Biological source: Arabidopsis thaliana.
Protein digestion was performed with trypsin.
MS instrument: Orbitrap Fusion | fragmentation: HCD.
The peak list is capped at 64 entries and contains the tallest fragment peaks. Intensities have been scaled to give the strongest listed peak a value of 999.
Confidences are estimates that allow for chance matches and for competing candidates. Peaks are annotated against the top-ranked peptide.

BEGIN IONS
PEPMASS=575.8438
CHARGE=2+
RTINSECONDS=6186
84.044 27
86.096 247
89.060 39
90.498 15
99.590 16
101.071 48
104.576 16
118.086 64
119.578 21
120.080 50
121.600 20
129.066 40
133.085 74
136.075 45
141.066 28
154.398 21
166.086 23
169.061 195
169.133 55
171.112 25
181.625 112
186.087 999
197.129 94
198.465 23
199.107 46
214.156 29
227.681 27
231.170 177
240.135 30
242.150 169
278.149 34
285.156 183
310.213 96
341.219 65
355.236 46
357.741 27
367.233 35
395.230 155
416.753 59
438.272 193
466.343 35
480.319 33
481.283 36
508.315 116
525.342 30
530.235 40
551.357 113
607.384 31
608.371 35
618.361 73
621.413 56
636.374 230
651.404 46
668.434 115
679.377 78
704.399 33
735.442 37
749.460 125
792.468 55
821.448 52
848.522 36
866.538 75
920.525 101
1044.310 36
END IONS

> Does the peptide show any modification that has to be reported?
Nope.

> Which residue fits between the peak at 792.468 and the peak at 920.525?
The peaks are 128.057 apart, matching glutamine (Q) with residue mass 128.059.

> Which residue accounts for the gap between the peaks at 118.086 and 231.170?
Delta = 113.084; match: leucine or isoleucine (L/I) (residue mass 113.084).

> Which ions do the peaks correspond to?
84.044 imm Q-NH3
86.096 imm L/I
101.071 imm Q
118.086 y1
169.061 b2-NH3
169.133 VP-CO internal
171.112 PT-CO internal
186.087 b2
197.129 VP internal
199.107 PT internal
214.156 LQ-CO internal
231.170 y2
242.150 LQ internal
285.156 b3
310.213 PVL internal
341.219 y3-H2O
355.236 LQI internal
395.230 VPTP internal
438.272 PVLQ internal
508.315 PTPVL internal
551.357 PVLQI internal
636.374 PTPVLQ internal
651.404 y6-NH3
668.434 y6
679.377 b7
792.468 b8
848.522 y8-H2O
866.538 y8
920.525 b9

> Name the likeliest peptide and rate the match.
  GQVPTPVLQIV - very strong

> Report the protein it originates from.
L-arabinokinase (ARA1, O23461), residues 607 to 617 (shared; other genes: 3).

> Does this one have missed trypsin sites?
Zero.